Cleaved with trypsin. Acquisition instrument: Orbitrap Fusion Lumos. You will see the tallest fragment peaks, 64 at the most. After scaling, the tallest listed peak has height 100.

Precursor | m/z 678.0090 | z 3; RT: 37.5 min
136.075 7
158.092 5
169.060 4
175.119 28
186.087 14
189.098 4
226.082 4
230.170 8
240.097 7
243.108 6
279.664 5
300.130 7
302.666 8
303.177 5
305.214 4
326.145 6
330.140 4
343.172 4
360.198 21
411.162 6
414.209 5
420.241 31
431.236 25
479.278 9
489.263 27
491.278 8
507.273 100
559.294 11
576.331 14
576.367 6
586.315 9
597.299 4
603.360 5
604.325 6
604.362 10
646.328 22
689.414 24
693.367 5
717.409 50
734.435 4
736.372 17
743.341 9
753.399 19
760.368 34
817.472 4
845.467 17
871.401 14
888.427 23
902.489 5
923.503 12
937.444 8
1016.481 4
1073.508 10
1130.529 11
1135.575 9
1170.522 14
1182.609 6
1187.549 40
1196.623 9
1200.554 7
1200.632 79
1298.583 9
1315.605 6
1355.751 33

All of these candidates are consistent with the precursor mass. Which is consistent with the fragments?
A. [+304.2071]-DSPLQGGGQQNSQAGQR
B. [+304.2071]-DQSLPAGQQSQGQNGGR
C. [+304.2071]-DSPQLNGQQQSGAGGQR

A
Matched fragment ions of the b and y series: 19 for A, 4 for B and 12 for C.

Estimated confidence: 0.99
Peak identities: 158.092 [y1-NH3], 175.119 [y1], 186.087 [int QG], 243.108 [int QN], 300.130 [int QGGG], 303.177 [y2], 305.214 [intact tag], 330.140 [int QNS], 343.172 [y3-NH3], 360.198 [y3], 414.209 [y4-NH3], 420.241 [b1], 431.236 [y4], 479.278 [a2], 489.263 [b2-H2O], 507.273 [b2], 559.294 [y5], 576.331 [a3], 586.315 [b3-H2O], 604.325 [b3], 646.328 [y6], 689.414 [a4], 717.409 [b4], 743.341 [y7-NH3], 760.368 [y7], 817.472 [a5], 845.467 [b5], 871.401 [y8-NH3], 888.427 [y8], 902.489 [b6], 1016.481 [y9], 1073.508 [y10], 1130.529 [y11], 1170.522 [y12-NH3], 1187.549 [y12], 1298.583 [y13-NH3], 1315.605 [y13]